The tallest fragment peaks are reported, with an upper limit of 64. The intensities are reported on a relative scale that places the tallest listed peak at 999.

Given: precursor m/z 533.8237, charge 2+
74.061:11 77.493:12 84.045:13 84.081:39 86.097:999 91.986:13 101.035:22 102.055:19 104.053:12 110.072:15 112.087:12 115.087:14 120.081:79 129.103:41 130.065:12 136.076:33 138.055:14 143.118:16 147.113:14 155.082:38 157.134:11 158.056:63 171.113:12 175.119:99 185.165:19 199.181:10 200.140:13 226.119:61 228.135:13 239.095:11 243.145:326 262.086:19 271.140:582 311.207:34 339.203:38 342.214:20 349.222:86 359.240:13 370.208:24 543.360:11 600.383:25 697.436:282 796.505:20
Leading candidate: (carb)-GGLVPGAILAR, probability 85%
Modifications: carbamylation on the N-terminus; Precursor error: +3.2 ppm; Cleavages seen: 8 of 10; Protein's organism: Vibrio anguillarum; Measured neutral mass: 1065.633 Da
Peaks accounted for:
175.119  y(1)
359.240  y(3)
543.360  y(5)
600.383  y(6)
697.436  y(7)
349.222  y(7)²⁺
796.505  y(8)
101.035  b(1)
158.056  b(2)
271.140  b(3)
370.208  b(4)
342.214  y(3)-NH3
243.145  a(3)
143.118  int. GL-CO
155.082  int. PG
171.113  int. GL
226.119  int. PGA
339.203  int. PGAI
86.097  imm(L/I)
112.087  imm(R-NH3)

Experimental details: Species sampled: Vibrio anguillarum. The protease used was trypsin. Spectra from Q Exactive, fragmentation method HCD.